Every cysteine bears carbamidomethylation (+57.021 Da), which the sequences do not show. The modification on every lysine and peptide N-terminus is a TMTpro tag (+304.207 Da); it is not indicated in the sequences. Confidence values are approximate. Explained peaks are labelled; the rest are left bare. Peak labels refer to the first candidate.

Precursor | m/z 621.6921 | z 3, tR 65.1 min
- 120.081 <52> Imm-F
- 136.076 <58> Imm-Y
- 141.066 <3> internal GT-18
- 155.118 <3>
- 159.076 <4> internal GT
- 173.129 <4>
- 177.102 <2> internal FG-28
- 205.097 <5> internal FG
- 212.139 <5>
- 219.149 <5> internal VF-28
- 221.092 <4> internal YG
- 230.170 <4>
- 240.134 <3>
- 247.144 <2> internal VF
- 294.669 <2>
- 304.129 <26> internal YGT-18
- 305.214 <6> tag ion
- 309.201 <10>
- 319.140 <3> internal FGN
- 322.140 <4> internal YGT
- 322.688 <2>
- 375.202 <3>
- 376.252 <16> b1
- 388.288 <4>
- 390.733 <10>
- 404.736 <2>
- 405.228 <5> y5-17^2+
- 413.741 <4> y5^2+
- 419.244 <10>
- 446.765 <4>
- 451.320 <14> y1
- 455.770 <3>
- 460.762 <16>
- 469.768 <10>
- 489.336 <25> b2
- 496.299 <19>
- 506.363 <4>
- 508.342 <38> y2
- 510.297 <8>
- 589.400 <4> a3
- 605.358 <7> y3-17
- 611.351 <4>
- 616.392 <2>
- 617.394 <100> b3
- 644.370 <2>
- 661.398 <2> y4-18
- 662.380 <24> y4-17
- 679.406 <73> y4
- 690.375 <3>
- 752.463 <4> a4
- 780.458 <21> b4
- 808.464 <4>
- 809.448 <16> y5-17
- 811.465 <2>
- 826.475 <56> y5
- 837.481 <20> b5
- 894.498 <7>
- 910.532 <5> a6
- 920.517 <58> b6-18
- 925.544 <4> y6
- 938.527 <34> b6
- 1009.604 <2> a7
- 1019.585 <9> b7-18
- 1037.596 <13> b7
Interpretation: ALQYGTVFGNGK [99%]
Mods: only the fixed ones | Calculated mass: 1862.0547 Da | Error: -0.1 ppm | Intensity explained: 83% | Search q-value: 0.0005 | Source protein: Phospholipid-transporting ATPase IA (Atp8a1, P70704) | Protein's organism: Mus musculus | Precursor neutral mass: 1862.054 Da | Order not fixed by the main ion series: G9-N10

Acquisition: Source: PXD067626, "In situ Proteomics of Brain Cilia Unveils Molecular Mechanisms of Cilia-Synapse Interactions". Sample origin: Mus musculus. Sample conditions: extract: streptavidin-enriched biotinylated proteins; fraction: fraction 10. The proteins had been digested by trypsin. Fragmentation was done with HCD.